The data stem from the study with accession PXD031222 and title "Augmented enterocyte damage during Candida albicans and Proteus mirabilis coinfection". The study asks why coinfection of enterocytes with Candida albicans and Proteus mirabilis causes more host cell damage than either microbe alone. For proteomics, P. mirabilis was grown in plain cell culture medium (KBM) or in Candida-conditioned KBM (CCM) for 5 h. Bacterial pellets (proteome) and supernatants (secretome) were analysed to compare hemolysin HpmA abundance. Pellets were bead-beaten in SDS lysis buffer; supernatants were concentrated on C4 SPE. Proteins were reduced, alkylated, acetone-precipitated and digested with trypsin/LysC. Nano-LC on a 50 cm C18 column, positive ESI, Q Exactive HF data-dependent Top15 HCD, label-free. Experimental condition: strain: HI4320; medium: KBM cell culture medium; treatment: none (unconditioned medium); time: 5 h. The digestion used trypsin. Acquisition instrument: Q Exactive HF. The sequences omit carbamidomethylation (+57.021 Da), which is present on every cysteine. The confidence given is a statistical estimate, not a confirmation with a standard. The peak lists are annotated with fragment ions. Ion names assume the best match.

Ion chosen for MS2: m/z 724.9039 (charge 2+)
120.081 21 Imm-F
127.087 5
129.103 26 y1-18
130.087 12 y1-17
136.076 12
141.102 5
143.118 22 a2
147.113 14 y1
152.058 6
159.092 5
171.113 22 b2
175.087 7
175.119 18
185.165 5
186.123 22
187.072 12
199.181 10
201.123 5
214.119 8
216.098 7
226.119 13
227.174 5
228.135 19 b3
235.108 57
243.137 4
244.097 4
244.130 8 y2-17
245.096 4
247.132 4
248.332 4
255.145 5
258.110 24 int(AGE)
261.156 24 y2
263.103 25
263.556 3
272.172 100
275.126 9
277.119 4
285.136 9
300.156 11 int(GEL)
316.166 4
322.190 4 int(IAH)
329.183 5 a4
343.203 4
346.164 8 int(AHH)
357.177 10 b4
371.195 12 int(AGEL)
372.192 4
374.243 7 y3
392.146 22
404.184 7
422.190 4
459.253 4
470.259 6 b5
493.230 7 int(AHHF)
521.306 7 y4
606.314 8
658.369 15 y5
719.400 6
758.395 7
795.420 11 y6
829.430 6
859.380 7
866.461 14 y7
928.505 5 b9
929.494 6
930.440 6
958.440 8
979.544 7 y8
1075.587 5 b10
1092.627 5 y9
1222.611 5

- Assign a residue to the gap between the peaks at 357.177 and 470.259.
  The gap amounts to 113.082; the matching residue is leucine or isoleucine (L/I) at residue mass 113.084.

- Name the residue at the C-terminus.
  K (lysine).

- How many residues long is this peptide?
  Residue count: 13.

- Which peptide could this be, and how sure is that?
  VAGELIAHHFINK
Estimated probability: 99%
Close rivals: -

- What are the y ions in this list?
  y1, y2, y3, y4, y5, y6, y7, y8 and y9.